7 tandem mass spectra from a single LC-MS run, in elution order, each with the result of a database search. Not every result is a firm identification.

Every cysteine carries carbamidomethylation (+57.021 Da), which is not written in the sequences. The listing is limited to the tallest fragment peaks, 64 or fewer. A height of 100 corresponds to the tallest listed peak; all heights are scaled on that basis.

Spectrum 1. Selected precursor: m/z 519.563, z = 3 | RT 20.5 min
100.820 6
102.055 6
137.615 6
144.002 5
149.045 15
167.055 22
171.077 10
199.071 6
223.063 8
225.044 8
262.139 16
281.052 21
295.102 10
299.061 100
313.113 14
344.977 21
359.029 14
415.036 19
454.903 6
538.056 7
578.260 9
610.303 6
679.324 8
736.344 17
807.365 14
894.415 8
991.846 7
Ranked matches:
1. ESNASSSSAGSSKDDK | highly likely, 90%
Peak labels:
100.820 6 none
102.055 6 a1
137.615 6 none
144.002 5 none
149.045 15 none
167.055 22 none
171.077 10 none
199.071 6 b2-H2O
223.063 8 none
225.044 8 none
262.139 16 y2
281.052 21 none
295.102 10 none
299.061 100 none
313.113 14 b3-H2O
344.977 21 none
359.029 14 none
415.036 19 none
454.903 6 none
538.056 7 none
578.260 9 y12^2
610.303 6 none
679.324 8 y6
736.344 17 y7
807.365 14 none
894.415 8 y9
991.846 7 none

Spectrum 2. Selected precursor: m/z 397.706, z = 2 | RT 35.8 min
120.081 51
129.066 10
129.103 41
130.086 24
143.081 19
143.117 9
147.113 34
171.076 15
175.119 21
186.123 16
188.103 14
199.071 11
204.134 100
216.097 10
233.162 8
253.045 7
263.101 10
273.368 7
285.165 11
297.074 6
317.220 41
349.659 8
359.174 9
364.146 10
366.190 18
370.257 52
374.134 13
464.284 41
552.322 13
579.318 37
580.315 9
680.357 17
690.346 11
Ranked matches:
1. NTDFLGK | almost certain, 99%
Peak labels:
120.081 51 Imm-F
129.066 10 none
129.103 41 y1-H2O
130.086 24 y1-NH3
143.081 19 none
143.117 9 none
147.113 34 y1
171.076 15 none
175.119 21 none
186.123 16 y2-H2O
188.103 14 a2
199.071 11 b2-NH3
204.134 100 y2
216.097 10 b2
233.162 8 none
253.045 7 none
263.101 10 internal DF
273.368 7 none
285.165 11 none
297.074 6 none
317.220 41 y3
349.659 8 none
359.174 9 none
364.146 10 none
366.190 18 none
370.257 52 none
374.134 13 none
464.284 41 y4
552.322 13 none
579.318 37 y5
580.315 9 none
680.357 17 y6
690.346 11 none

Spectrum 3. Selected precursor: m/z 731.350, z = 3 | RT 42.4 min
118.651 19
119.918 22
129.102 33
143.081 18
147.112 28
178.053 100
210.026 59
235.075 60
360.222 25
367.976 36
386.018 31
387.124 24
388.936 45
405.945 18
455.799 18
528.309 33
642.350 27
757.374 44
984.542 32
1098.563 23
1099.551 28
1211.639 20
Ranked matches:
1. M(ox)SASEEDSKIDLLDNPANVK | highly likely, 90%
Peak labels:
118.651 19 none
119.918 22 none
129.102 33 y1-H2O
143.081 18 none
147.112 28 y1
178.053 100 none
210.026 59 none
235.075 60 b2
360.222 25 y3
367.976 36 none
386.018 31 none
387.124 24 none
388.936 45 none
405.945 18 none
455.799 18 none
528.309 33 y5
642.350 27 y6
757.374 44 y7
984.542 32 none
1098.563 23 y10
1099.551 28 none
1211.639 20 y11

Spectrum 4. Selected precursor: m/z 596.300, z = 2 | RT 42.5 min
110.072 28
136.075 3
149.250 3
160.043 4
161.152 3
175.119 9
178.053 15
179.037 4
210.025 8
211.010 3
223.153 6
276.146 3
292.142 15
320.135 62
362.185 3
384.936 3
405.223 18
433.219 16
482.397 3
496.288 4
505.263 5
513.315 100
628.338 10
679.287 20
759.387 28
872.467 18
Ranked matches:
1. (pyro)-QAHLMDPQLR | almost certain, 99%
Peak labels:
110.072 28 Imm-H
136.075 3 none
149.250 3 none
160.043 4 none
161.152 3 none
175.119 9 y1
178.053 15 none
179.037 4 none
210.025 8 none
211.010 3 none
223.153 6 none
276.146 3 none
292.142 15 a3
320.135 62 b3
362.185 3 none
384.936 3 none
405.223 18 a4
433.219 16 b4
482.397 3 none
496.288 4 y4-NH3
505.263 5 y8^2
513.315 100 y4
628.338 10 y5
679.287 20 b6
759.387 28 y6
872.467 18 y7

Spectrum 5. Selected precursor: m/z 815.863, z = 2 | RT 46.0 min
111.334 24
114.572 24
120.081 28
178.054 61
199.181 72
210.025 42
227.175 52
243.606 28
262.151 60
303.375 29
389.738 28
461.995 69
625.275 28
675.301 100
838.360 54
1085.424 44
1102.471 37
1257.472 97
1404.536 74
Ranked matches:
1. ILFGDSCYPSNDSR | highly likely, 90%
Peak labels:
111.334 24 none
114.572 24 none
120.081 28 Imm-F
178.054 61 none
199.181 72 a2
210.025 42 none
227.175 52 b2
243.606 28 none
262.151 60 y2
303.375 29 none
389.738 28 none
461.995 69 none
625.275 28 none
675.301 100 y6
838.360 54 y7
1085.424 44 y9
1102.471 37 none
1257.472 97 y11
1404.536 74 y12

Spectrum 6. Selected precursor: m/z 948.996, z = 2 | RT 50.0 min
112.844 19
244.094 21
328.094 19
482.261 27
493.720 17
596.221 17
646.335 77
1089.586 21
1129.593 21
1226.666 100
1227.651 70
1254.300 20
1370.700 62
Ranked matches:
1. AIENVGSPEGVVVPGVMSR | about even, 60%
2. none of these | about even, 40%
Peak labels:
112.844 19 none
244.094 21 internal EN
328.094 19 none
482.261 27 internal PEGVV
493.720 17 none
596.221 17 none
646.335 77 y6
1089.586 21 none
1129.593 21 y11
1226.666 100 y12
1227.651 70 none
1254.300 20 none
1370.700 62 y14

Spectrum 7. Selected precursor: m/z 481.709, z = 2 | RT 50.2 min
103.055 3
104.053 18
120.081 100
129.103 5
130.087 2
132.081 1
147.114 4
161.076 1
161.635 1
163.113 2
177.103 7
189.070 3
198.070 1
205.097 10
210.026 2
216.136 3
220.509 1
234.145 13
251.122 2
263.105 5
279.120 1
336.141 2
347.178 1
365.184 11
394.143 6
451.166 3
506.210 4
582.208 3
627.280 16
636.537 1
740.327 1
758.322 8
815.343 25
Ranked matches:
1. FGMFDMSK | almost certain, 99%
Peak labels:
103.055 3 none
104.053 18 Imm-M
120.081 100 Imm-F
129.103 5 y1-H2O
130.087 2 y1-NH3
132.081 1 none
147.114 4 y1
161.076 1 internal GM-CO
161.635 1 none
163.113 2 none
177.103 7 a2
189.070 3 internal GM
198.070 1 none
205.097 10 b2
210.026 2 none
216.136 3 y2-H2O
220.509 1 none
234.145 13 y2
251.122 2 none
263.105 5 internal FD
279.120 1 none
336.141 2 b3
347.178 1 y3-H2O
365.184 11 y3
394.143 6 internal MFD
451.166 3 internal GMFD
506.210 4 none
582.208 3 none
627.280 16 y5
636.537 1 none
740.327 1 none
758.322 8 y6
815.343 25 y7

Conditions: enzyme=trypsin. Run on Q Exactive, fragmented with HCD.